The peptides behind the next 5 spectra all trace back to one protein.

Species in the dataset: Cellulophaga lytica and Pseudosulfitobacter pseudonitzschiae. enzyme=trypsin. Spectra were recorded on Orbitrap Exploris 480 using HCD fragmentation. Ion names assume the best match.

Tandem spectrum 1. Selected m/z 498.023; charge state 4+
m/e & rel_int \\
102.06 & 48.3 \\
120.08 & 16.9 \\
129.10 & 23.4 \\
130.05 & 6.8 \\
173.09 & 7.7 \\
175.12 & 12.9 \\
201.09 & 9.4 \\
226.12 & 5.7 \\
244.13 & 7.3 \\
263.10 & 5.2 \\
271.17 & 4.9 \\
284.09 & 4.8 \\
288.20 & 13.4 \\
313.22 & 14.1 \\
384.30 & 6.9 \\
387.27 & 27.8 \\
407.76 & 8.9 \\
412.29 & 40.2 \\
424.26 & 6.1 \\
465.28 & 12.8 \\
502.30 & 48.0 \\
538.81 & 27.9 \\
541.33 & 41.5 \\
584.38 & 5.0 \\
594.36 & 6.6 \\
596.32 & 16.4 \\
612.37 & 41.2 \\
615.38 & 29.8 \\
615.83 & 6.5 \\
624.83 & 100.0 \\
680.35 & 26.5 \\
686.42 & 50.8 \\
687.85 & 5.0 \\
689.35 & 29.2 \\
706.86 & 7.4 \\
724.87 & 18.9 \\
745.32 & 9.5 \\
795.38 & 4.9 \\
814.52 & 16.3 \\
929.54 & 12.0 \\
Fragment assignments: 624.83 (y11^2+); 686.42 (y6); 102.06 (imm E); 502.30 (y4); 541.33 (b5); 612.37 (b6); 412.29 (b4); 615.38 (y5); 689.35 (y12^2+); 538.81 (y9^2+); 387.27 (y3); 680.35 (y12-18^2+); 724.87 (y13^2+); 120.08 (imm F); 596.32 (y10^2+); 814.52 (y7); 313.22 (b3); 288.20 (y2); 175.12 (y1); 465.28 (y8^2+); 929.54 (y8); 201.09 (internal-EA); 407.76 (y7^2+); 173.09 (internal-EA-28); 244.13 (internal-DK); 384.30 (a4); 594.36 (b6-18); 615.83 (y11-18^2+); 263.10 (internal-DF); 687.85 (b13^2+); 584.38 (a6); 271.17 (b5^2+)
Potential peptides:
#1 KALVEAEGDFDKAIDVLR [99%]

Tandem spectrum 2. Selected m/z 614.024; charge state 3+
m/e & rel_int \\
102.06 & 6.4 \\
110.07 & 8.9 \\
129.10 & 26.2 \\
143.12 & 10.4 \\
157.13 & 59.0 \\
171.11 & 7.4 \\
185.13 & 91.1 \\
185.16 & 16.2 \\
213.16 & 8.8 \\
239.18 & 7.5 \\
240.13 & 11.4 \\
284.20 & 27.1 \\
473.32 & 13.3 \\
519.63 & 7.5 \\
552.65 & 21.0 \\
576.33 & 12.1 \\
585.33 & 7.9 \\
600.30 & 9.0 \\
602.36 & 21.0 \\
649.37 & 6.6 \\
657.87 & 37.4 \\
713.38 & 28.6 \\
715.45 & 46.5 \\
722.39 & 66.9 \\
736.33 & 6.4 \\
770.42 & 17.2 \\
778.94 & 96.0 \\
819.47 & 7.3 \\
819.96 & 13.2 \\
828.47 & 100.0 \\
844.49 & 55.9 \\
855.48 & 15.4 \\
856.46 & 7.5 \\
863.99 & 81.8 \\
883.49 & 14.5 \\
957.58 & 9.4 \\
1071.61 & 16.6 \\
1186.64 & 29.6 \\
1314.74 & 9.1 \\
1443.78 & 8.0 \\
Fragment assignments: 828.47 (y14^2+); 778.94 (y13^2+); 185.13 (b2); 863.99 (y15^2+); 722.39 (y12^2+); 157.13 (a2); 844.49 (y7); 715.45 (y6); 657.87 (y11^2+); 1186.64 (y10); 713.38 (y12-18^2+); 284.20 (b3); 129.10 (y1-18); 602.36 (y5); 552.65 (y14^3+); 770.42 (y13-17^2+); 1071.61 (y9); 855.48 (y15-17^2+); 883.49 (b8); 473.32 (y4); 819.96 (y14-17^2+); 576.33 (y15^3+); 143.12 (internal-AV-28); 957.58 (y8); 1314.74 (y11); 213.16 (internal-VI); 1443.78 (y12); 519.63 (y13^3+); 171.11 (internal-AV); 819.47 (y14-18^2+); 102.06 (imm E)
Potential peptides:
#1 IAVIEKDNIELERLGK [99%]

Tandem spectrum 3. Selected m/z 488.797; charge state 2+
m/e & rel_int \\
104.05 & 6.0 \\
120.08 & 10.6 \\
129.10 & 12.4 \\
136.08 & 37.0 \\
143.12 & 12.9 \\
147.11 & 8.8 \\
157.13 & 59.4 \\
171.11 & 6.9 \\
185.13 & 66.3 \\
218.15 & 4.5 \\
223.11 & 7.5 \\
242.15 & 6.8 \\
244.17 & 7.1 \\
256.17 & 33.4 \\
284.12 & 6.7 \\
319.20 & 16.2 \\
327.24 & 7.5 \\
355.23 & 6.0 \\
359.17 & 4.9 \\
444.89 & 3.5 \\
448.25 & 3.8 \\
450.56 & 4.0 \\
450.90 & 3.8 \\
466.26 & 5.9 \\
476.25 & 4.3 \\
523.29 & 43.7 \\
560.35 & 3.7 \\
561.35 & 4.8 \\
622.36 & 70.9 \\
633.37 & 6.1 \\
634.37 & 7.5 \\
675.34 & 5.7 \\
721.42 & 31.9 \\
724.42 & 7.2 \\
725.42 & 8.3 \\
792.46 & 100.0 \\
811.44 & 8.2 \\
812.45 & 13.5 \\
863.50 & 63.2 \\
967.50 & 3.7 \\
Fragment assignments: 792.46 (y8); 622.36 (y6); 185.13 (b2); 863.50 (y9); 157.13 (a2); 523.29 (y5); 256.17 (b3); 721.42 (y7); 319.20 (y3); 143.12 (internal-AV-28); 129.10 (y1-18); 120.08 (imm F); 147.11 (y1); 327.24 (a4); 171.11 (internal-AV); 242.15 (internal-AAV); 355.23 (b4); 466.26 (y4); 218.15 (y2); 448.25 (y4-18)
Potential peptides:
#1 IAAVVGFTAK [99%]

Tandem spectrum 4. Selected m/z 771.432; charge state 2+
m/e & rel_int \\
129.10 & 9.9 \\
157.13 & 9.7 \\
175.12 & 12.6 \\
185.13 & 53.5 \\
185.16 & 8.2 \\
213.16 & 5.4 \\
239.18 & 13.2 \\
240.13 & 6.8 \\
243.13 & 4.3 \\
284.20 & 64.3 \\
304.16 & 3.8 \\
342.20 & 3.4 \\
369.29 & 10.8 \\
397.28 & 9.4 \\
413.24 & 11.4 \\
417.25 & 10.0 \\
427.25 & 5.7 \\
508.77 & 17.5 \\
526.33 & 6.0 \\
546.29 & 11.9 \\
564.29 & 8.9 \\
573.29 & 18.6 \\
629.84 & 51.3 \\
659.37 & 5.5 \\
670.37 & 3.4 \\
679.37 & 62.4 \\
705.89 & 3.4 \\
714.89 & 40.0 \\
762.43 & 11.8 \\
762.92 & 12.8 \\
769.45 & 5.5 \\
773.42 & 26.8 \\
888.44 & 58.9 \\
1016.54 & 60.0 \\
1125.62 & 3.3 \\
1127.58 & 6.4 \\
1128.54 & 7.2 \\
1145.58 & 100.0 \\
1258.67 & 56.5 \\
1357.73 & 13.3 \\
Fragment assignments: 1145.58 (y9); 284.20 (b3); 679.37 (y11^2+); 1016.54 (y8); 888.44 (y7); 1258.67 (y10); 185.13 (b2); 629.84 (y10^2+); 714.89 (y12^2+); 773.42 (y6); 573.29 (y9^2+); 508.77 (y8^2+); 1357.73 (y11); 762.92 (parent-17^2+); 175.12 (y1); 546.29 (y4); 762.43 (parent-18^2+); 413.24 (internal-AVIE); 369.29 (a4); 417.25 (y3); 157.13 (a2); 397.28 (b4); 564.29 (y9-18^2+); 526.33 (b5); 769.45 (b7); 659.37 (y5); 213.16 (internal-VI); 243.13 (internal-IE); 304.16 (y2); 670.37 (y11-18^2+); 342.20 (internal-VIE); 705.89 (y12-18^2+); 1125.62 (b10)
Potential peptides:
#1 IAVIEKDNIELER [99%]

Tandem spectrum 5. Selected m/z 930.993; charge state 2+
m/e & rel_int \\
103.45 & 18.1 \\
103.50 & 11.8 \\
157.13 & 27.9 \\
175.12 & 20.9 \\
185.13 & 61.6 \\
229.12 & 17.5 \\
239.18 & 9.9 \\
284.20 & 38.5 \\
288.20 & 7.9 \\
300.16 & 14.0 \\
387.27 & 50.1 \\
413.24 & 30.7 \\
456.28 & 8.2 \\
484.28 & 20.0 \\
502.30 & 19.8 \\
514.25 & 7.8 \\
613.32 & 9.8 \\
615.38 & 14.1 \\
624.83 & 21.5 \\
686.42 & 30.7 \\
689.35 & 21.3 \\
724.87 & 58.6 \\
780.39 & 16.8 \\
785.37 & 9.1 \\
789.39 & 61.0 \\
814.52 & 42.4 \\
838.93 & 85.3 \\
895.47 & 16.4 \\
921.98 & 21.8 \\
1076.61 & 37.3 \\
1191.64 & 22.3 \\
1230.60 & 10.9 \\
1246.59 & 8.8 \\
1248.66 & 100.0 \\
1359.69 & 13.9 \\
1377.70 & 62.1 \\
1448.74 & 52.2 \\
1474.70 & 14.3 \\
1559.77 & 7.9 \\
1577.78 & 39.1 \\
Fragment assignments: 1248.66 (y11); 838.93 (y15^2+); 1377.70 (y12); 185.13 (b2); 789.39 (y14^2+); 724.87 (y13^2+); 1448.74 (y13); 387.27 (y3); 814.52 (y7); 1577.78 (y14); 284.20 (b3); 1076.61 (y9); 413.24 (b4); 686.42 (y6); 157.13 (a2); 1191.64 (y10); 921.98 (parent-18^2+); 624.83 (y11^2+); 689.35 (y12^2+); 175.12 (y1); 484.28 (b5); 502.30 (y4); 229.12 (internal-VE); 780.39 (y14-18^2+); 895.47 (y16^2+); 1474.70 (b14); 615.38 (y5); 300.16 (internal-VEA); 1359.69 (b13); 613.32 (b6); 785.37 (b8); 1246.59 (b12); 456.28 (a5); 288.20 (y2); 1559.77 (y14-18)
Potential peptides:
#1 ALVEAEGDFDKAIDVLR [99%]

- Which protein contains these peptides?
  Elongation factor Ts (tsf, F0RC27, Cellulophaga lytica).

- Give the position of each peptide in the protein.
  KALVEAEGDFDKAIDVLR (25-42), ALVEAEGDFDKAIDVLR (26-42), IAAVVGFTAK (158-167), IAVIEKDNIELER (208-220), IAVIEKDNIELERLGK (208-223).

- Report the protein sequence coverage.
  44 of the 321 residues, or 14%.